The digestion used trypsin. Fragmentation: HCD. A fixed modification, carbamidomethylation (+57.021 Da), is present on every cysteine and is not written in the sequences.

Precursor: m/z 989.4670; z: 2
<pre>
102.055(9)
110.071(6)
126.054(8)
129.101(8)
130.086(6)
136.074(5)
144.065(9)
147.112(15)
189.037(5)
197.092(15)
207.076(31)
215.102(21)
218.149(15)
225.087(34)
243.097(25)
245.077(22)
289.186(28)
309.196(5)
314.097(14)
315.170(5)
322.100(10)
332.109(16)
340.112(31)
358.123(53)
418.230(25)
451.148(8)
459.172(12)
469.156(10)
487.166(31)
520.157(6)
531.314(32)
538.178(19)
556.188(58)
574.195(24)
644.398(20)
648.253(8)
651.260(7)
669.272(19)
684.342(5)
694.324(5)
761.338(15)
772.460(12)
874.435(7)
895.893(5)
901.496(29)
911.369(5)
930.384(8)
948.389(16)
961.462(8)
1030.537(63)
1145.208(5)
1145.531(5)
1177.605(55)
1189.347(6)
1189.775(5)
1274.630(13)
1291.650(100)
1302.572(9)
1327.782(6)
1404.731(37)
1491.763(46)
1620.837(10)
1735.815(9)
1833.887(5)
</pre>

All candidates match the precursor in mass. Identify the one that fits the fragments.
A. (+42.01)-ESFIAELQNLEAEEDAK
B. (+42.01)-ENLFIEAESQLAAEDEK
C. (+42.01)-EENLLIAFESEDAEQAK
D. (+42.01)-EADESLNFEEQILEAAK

Chosen: D ((+42.01)-EADESLNFEEQILEAAK).

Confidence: secure, 99%
Fragment ions:
- 102.055: immonium E
- 129.101: y1-18
- 130.086: y1-17
- 144.065: a1
- 147.112: y1
- 215.102: a2
- 218.149: y2
- 225.087: b2-18
- 243.097: b2
- 245.077: int. DE
- 289.186: y3
- 314.097: int. DES-18
- 332.109: int. DES
- 340.112: b3-18
- 358.123: b3
- 418.230: y4
- 459.172: a4
- 469.156: b4-18
- 487.166: b4
- 531.314: y5
- 556.188: b5-18
- 574.195: b5
- 644.398: y6
- 669.272: b6-18
- 772.460: y7
- 901.496: y8
- 930.384: b8-18
- 948.389: b8
- 1030.537: y9
- 1177.605: y10
- 1274.630: y11-17
- 1291.650: y11
- 1404.731: y12
- 1491.763: y13